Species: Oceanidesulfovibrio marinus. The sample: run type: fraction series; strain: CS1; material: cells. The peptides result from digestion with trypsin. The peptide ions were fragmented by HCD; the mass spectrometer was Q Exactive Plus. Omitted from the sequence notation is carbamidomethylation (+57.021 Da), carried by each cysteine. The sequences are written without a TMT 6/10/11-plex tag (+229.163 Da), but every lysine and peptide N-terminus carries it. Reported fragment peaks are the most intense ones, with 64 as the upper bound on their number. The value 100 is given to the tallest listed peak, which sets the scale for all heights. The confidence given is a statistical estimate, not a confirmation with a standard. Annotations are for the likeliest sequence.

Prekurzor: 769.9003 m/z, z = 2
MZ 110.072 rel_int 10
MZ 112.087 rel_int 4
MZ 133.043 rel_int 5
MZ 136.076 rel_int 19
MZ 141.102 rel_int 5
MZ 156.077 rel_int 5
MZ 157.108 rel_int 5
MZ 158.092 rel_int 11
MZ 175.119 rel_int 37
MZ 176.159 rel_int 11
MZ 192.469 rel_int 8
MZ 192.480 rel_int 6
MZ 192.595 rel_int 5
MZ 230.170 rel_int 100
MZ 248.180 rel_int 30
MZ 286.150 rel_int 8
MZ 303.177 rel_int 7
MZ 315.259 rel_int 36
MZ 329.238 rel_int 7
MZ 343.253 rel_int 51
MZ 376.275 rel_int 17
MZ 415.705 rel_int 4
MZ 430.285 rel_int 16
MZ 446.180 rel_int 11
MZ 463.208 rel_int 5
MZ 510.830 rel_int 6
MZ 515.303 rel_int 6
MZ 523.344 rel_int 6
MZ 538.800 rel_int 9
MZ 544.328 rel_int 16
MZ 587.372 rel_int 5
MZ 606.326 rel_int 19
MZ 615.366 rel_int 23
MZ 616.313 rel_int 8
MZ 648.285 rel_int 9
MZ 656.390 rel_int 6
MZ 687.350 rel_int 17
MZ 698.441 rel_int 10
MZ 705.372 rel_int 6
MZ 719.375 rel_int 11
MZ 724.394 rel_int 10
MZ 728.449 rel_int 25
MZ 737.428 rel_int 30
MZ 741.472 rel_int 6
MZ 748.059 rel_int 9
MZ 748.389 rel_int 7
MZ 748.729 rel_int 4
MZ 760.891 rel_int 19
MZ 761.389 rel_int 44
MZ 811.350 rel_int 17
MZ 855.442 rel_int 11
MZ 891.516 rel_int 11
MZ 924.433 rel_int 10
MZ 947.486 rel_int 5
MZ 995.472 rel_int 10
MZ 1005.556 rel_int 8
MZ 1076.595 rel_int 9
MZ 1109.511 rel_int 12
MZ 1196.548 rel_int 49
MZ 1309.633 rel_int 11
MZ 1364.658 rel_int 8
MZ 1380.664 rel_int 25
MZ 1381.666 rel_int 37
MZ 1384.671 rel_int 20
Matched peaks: y1 at 175.119, y3 at 303.177, y4 at 463.208, y6 at 648.285, y7 at 811.350, y8 at 924.433, y9 at 995.472, y10 at 1109.511, y11 at 1196.548, b1 at 343.253, b2 at 430.285, b3 at 544.328, b4 at 615.366, b5 at 728.449, b6 at 891.516, b7 at 1005.556, b8 at 1076.595, y1-H2O at 157.108, y1-NH3 at 158.092, y3-NH3 at 286.150, y4-NH3 at 446.180, a1 at 315.259, a4 at 587.372, prec-H2O++ at 760.891, prec-NH3++ at 761.389, immonium R-NH3 at 112.087, immonium C(cam) at 133.043, immonium Y at 136.076, whole tag at 230.170
Peptide: ISNAIYNACGAR
ID confidence: 0.99
PTMs: only the fixed ones
Share of listed intensity explained: 59%
Bonds covered: 10 of 11
Stretches of unproven order: G10-A11